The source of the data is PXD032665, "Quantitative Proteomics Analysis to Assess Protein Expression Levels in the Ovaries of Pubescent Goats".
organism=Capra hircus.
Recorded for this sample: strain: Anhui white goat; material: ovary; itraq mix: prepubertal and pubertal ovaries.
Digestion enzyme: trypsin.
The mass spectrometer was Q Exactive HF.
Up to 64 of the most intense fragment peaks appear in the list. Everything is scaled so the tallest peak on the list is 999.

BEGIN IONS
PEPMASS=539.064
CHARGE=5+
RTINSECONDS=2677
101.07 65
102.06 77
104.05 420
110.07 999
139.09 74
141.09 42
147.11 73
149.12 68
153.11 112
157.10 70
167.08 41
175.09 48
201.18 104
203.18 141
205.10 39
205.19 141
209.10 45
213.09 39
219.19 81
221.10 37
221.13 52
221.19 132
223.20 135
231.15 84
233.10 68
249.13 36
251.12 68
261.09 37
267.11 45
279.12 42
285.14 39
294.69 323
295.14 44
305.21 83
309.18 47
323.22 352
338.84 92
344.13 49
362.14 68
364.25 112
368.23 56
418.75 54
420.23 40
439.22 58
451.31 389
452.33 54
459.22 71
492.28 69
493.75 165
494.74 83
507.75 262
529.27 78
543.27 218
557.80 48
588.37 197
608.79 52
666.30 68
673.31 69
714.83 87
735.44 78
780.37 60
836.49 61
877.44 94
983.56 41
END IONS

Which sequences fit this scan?
(itraq8)-PSQMEHAMETMMFTFHK(itraq8)
Estimated probability: 99%

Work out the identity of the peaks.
[(101.07, "imm(Q)"), (102.06, "imm(E)"), (104.05, "imm(M)"), (110.07, "imm(H)"), (205.10, "TM-CO internal"), (209.10, "HA internal"), (233.10, "TM internal"), (251.12, "MF-CO internal"), (261.09, "ME internal"), (267.11, "EH internal"), (279.12, "MF internal"), (294.69, "y2++"), (368.23, "y3++"), (418.75, "y4++"), (451.31, "y1"), (492.28, "y5++"), (507.75, "b6++"), (543.27, "b7++"), (557.80, "y6++"), (588.37, "y2"), (608.79, "b8++"), (673.31, "b9++"), (714.83, "b10-H2O++"), (735.44, "y3"), (836.49, "y4"), (877.44, "b5"), (983.56, "y5")]

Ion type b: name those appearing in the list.
b5, b6, b7, b8 and b9.